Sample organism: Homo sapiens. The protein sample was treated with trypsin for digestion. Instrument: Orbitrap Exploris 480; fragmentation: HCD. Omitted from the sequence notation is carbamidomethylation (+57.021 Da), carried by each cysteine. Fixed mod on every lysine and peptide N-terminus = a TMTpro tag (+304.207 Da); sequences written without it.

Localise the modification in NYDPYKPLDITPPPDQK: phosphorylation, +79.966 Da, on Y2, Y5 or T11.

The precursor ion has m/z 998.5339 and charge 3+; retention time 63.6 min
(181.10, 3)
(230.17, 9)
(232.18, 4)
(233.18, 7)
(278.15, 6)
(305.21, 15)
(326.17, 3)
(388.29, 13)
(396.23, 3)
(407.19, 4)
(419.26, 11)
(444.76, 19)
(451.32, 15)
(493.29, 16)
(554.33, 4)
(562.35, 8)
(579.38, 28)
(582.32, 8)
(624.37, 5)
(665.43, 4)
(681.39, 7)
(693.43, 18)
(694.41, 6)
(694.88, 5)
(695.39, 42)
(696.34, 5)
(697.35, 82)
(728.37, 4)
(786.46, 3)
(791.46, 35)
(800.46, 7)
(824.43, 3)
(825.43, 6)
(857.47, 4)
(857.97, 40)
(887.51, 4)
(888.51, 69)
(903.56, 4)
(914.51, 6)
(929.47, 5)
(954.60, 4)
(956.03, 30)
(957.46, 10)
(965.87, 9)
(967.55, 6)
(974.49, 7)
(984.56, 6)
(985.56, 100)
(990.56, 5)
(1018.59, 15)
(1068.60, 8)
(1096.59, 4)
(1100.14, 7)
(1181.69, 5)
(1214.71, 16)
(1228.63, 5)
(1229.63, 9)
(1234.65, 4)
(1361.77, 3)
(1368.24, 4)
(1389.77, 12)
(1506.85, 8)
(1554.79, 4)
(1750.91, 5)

Ion(s) b6^2 at 695.39, b9^2 at 857.97 and b6 at 1389.77: match for T11, no match for Y5. Agreement with b6^2 at 695.39, b3 at 697.35 and b9^2 at 857.97 is found for T11 but not for Y2. NYDPYKPLDIT[Phospho]PPPDQK, with T11 as the site.

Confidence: 99%
Identified fragments: 451.32 [y1], 579.38 [y2], 694.41 [y3], 791.46 [y4], 396.23 [y4^2], 888.51 [y5], 444.76 [y5^2], 985.56 [y6], 493.29 [y6^2], 419.26 [b1], 582.32 [b2], 697.35 [b3], 957.46 [b5], 1389.77 [b6], 695.39 [b6^2], 800.46 [b8^2], 857.97 [b9^2], 914.51 [b10^2], 562.35 [y2-17], 967.55 [y6-18], 1068.60 [y7-98], 1181.69 [y8-98], 1506.85 [y11-98], 1100.14 [y14-98^2], 956.03 [b11-98^2], 554.33 [a2], 929.47 [a5], 1361.77 [a6], 965.87 [prec-98^3], 326.17 [internal-PLD], 407.19 [internal-PPPD], 693.43 [internal-PYK], 903.56 [internal-PYKPL], 1018.59 [internal-PYKPLD], 305.21 [cleaved tag]